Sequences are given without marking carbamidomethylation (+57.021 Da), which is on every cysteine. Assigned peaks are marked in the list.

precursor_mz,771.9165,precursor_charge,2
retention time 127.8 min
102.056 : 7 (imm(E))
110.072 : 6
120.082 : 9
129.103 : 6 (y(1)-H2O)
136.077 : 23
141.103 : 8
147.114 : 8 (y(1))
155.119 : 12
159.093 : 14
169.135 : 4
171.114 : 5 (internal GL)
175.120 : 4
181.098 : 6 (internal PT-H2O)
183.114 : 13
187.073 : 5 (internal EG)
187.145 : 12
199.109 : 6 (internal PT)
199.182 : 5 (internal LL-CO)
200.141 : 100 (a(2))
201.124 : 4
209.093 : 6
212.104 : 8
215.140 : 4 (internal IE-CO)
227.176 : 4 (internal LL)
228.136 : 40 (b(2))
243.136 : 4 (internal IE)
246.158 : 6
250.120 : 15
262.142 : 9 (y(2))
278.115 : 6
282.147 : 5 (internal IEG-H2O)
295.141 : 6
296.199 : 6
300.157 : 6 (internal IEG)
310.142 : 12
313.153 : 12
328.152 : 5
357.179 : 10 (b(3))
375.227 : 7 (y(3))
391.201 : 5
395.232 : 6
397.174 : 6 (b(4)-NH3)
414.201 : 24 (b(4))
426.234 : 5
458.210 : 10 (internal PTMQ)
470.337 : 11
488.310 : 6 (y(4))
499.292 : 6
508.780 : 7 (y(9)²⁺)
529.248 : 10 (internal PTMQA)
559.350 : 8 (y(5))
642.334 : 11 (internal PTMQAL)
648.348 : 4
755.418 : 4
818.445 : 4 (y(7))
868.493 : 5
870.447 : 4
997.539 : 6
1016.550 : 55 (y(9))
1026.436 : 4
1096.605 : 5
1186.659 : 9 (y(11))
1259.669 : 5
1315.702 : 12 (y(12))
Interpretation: NIEGLPTMQALLDK [confident, 99%]
Error: +4.0 ppm
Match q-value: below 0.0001
Organism: Candida albicans
Measured neutral mass: 1541.818 Da
Order taken from the database: N1-I2, P6-T7, M8-Q9
Probably co-isolated: EPTIPNTLWYVESSSHPLLK (3+, m/z 771.07): b(3) 328.15, y(4) 470.34, y(8) 868.49, y(9) 997.54, y(10) 1096.61, y(11) 1259.67

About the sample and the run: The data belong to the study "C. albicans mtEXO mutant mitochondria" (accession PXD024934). The biological material was derived from Candida albicans. Recorded for this sample: material: isolated mitochondria; extract: FASP trypsin digest. Digestion protease: trypsin. Spectra from LTQ Orbitrap Elite, fragmentation method HCD.